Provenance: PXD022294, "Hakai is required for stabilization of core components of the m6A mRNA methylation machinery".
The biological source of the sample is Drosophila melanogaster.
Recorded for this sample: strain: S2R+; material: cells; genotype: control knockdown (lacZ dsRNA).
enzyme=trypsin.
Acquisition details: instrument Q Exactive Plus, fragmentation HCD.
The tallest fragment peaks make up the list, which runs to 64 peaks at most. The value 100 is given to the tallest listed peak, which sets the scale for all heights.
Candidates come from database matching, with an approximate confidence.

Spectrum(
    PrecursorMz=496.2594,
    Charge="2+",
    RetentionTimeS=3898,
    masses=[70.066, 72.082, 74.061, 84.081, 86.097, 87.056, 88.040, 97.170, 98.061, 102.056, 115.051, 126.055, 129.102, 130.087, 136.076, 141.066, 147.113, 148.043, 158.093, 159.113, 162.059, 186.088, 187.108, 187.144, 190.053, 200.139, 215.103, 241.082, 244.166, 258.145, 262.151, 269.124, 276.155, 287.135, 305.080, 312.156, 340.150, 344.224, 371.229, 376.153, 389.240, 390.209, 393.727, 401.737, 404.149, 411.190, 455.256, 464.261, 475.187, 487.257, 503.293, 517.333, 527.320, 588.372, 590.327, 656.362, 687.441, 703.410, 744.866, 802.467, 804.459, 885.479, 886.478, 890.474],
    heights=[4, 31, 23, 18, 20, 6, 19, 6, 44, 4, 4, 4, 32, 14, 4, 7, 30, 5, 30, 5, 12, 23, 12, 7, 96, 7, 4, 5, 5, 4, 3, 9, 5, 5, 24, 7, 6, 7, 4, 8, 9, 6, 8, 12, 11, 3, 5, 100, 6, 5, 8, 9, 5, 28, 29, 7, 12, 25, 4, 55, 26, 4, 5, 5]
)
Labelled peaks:
147.11: y1 +K
276.16: y2 +E
389.24: y3 +L
517.33: y4 +K
588.37: y5 +A
687.44: y6 +V
344.22: y6(2+)
802.47: y7 +D
401.74: y7(2+)
190.05: b1 +[Acetyl]-M[Oxidation]
305.08: b2 +D
404.15: b3 +V
475.19: b4 +A
129.10: y1-18
130.09: y1-17
258.15: y2-18
371.23: y3-18
241.08: b2-64
340.15: b3-64
411.19: b4-64
162.06: a1
376.15: a3
464.26: parent-64(2+)
487.26: parent-18(2+)
187.11: internal DV-28
200.14: internal AK
215.10: internal DV
72.08: V immonium
84.08: K-17 immonium
86.10: L/I immonium
88.04: D immonium
102.06: E immonium
Top hit: [Acetyl]-M[Oxidation]DVAKLEK
Estimated probability: 0.99
PTMs: acetylation on the N-terminus and oxidation on M1 | Formula: C42H74N10O15S | Calculated monoisotopic mass: 990.5056 Da | Precursor error: -1.3 ppm | Cleavages seen: 7 of 7 | Observed mass: 990.504 Da | Order not fixed by the main ion series: none
Likely interfering peptide: NATLSLQSR, charge 2, m/z 495.27; its peaks: b2 186.09, y2 262.15, b3 287.14, y3 390.21, y4 503.29, y5 590.33, y6 703.41, y7 804.46